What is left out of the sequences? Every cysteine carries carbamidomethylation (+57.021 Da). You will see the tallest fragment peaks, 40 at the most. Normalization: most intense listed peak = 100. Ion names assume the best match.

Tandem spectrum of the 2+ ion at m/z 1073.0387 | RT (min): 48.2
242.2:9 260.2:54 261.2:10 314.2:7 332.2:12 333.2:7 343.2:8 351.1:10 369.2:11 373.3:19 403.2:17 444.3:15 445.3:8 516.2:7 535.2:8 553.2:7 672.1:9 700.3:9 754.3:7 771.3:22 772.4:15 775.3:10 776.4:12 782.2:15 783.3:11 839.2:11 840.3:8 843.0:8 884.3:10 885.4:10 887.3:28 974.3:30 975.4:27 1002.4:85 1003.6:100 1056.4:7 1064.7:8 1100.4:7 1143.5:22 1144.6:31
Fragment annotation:
| m/z | ion |
|---|---|
| 260.2 | y2+ |
| 373.3 | y3+ |
| 444.3 | y4+ |
| 775.3 | y7+ |
| 1143.5 | y11+ |
| 343.2 | b3+ |
| 782.2 | b6+ |
| 839.2 | b7+ |
| 1002.4 | b8+ |
| 242.2 | y2-H2O+ |
| 754.3 | a6+ |
| 974.3 | a8+ |
| 840.3 | b7+ iso1 |
Potential peptides:
1. ARDYFEGYPPSSPSFAILK, probability 90%
Modifications: none
Molecular formula: C101H145N23O29
Calculated mass: 2144.0579 Da
Mass error: +2.3 ppm
Bond coverage: 8 of 18
Precursor neutral mass: 2144.063 Da
Residues whose order the peaks leave open: A1-D3, Y4-E6, P9-S12, P13-F15, L18-K19

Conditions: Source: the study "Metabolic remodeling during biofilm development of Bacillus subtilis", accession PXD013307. The sample was prepared from Bacillus subtilis subsp. subtilis NCIB 3610 = ATCC 6051 = DSM 10. Proteins were proteolysed with trypsin. Fragmentation was carried out by HCD. Fragments were measured at unit resolution, so match them within 0.5 m/z.